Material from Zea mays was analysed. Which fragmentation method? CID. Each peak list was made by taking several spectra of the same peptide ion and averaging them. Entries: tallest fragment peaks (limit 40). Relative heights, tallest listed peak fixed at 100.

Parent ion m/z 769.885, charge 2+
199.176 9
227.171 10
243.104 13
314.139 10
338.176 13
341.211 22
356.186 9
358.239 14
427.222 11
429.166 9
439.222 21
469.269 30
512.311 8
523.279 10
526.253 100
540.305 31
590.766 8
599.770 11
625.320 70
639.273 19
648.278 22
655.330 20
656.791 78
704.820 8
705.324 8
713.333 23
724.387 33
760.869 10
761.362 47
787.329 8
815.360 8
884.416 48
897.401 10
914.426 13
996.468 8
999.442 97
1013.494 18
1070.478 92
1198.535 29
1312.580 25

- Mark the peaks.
  338.176 y2
439.222 y3
526.253 y4
625.320 y5
724.387 y6
884.416 y7
999.442 y8
1070.478 y9
1198.535 y10
599.770 y10++
1312.580 y11
656.791 y11++
713.333 y12++
227.171 b2
341.211 b3
469.269 b4
540.305 b5
655.330 b6
815.360 b7
914.426 b8
1013.494 b9
590.766 y10-H2O++
648.278 y11-NH3++
704.820 y12-NH3++
523.279 b5-NH3
897.401 b8-NH3
996.468 b9-NH3
199.176 a2
512.311 a5
760.869 p-H2O++
761.362 p-NH3++
243.104 internal NQ
314.139 internal NQA
356.186 internal LNQ
427.222 internal LNQA
429.166 internal NQAD
705.324 y12-NH3++ isotope

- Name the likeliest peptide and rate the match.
  1. LLNQADC[+57.0215]VVSTYR: 99%

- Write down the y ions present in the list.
  y2, y3, y4, y5, y6, y7, y8, y9, y10, y11 and y12.

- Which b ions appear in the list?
  b2, b3, b4, b5, b6, b7, b8 and b9.